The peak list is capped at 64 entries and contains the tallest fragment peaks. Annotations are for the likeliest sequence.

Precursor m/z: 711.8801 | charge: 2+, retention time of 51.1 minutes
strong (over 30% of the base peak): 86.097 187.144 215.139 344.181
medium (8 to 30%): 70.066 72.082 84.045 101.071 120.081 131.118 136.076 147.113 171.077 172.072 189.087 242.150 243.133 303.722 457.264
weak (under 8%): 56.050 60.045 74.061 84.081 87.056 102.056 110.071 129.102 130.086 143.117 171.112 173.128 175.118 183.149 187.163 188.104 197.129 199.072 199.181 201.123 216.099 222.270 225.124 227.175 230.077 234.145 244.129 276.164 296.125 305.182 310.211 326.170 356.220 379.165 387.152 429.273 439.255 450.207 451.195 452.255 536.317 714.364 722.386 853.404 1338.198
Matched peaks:
S immonium	60.045
a1+	74.061
E-H2O immonium	84.045
K-NH3 immonium	84.081
L/I immonium	86.097
N immonium	87.056
E immonium	102.056
F immonium	120.081
y1-H2O+	129.102
y1-NH3+	130.086
y1+	147.113
a2+	187.144
b2-H2O+	197.129
int. LI-CO	199.181
b2+	215.139
int. IE-H2O	225.124
int. LI	227.175
y2+	234.145
int. IE	243.133
y3+	305.182
b3-H2O+	326.170
b3+	344.181
int. IEL	356.220
a4+	429.273
b4-H2O+	439.255
y4+	452.255
b4+	457.264
y8+	853.404
Ranking: {"TIELIASENFASK": "99%"}
Modifications: none; Share of listed intensity explained: 67%; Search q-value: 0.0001; Species: Fructobacillus tropaeoli; Precursor neutral mass: 1421.746 Da

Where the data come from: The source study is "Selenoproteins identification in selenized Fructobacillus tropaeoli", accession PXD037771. The sample comes from Fructobacillus tropaeoli. Recorded for this sample: strain: CRL 2034; material: cell-free extract; medium: MRSf; time: 24 h growth; extract: size-exclusion chromatography selenium peak fraction, trypsin digest. For digestion, trypsin was used. The fragmentation method was HCD, and the measurements were made on Q Exactive HF.